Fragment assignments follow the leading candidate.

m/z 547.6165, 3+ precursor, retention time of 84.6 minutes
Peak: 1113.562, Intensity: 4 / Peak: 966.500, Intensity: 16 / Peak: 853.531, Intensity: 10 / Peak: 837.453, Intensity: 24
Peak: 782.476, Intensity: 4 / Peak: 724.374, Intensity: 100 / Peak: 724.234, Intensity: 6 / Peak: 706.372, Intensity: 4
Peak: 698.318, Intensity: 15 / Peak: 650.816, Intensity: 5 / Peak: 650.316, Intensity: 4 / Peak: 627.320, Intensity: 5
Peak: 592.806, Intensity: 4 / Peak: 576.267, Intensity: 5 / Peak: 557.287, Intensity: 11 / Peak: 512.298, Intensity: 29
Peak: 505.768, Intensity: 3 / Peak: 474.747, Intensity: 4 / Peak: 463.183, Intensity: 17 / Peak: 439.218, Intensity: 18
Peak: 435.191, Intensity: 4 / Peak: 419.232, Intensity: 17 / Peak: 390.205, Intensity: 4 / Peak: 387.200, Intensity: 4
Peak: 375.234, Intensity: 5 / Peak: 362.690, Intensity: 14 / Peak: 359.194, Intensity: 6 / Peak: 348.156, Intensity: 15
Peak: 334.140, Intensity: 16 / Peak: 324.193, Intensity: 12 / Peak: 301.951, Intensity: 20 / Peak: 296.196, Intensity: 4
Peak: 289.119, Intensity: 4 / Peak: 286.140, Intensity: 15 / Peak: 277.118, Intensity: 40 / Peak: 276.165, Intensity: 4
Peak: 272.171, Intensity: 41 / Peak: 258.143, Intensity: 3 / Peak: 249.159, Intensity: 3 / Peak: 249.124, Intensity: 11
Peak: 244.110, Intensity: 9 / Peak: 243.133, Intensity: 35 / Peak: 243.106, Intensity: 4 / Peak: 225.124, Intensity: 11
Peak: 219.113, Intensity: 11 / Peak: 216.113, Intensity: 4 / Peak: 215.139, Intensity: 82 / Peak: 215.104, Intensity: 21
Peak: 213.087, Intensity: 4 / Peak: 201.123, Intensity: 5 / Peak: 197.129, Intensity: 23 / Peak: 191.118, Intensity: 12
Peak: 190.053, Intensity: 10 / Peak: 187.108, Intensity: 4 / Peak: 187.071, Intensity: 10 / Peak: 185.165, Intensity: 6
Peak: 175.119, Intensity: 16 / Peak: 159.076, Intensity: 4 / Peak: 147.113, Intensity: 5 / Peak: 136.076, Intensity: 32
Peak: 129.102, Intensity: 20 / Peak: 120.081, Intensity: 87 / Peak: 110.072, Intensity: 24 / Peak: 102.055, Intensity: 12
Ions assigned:
175.119 y1 +R
276.165 y2 +T
375.234 y3 +V
512.298 y4 +H
627.320 y5 +D
724.374 y6 +P
362.690 y6^2
837.453 y7 +L
419.232 y7^2
966.500 y8 +E
1113.562 y9 +F
557.287 y9^2
592.806 y10^2 +A
650.316 y11^2 +D
243.133 b2 +EL
474.747 y8-18^2
225.124 b2-18
324.193 b3-18
439.218 b4-18
102.055 a1
215.139 a2
159.076 internal DA-28
187.071 internal DA
187.108 internal VD-28
191.118 internal AF-28
201.123 internal VT
213.087 internal PD
215.104 internal VD
219.113 internal AF
249.124 internal FE-28
277.118 internal FE
286.140 internal VDA
334.140 internal DAF
348.156 internal AFE
463.183 internal DAFE
110.072 immonium H
120.081 immonium F
650.816 y11^2+i
Call: ELVDAFELPDHVTR, near certain, 99%
Chemical formula: C73H113N19O24; Calculated monoisotopic mass: 1639.8206 Da; Bonds covered: 12 of 13; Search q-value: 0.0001; Source protein: Acyl-coenzyme A oxidase 2, peroxisomal (ACX2, O65201); Position in protein: 660-673; Protein's organism: Arabidopsis thaliana

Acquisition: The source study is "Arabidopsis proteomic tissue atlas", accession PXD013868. organism=Arabidopsis thaliana. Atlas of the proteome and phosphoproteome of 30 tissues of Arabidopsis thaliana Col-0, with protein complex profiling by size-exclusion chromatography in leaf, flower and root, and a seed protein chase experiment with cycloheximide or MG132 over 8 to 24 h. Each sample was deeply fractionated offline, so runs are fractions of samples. Recorded for this sample: strain: Columbia-0; genotype: wild type. Protease: trypsin. Instrument: Q Exactive HF, HCD.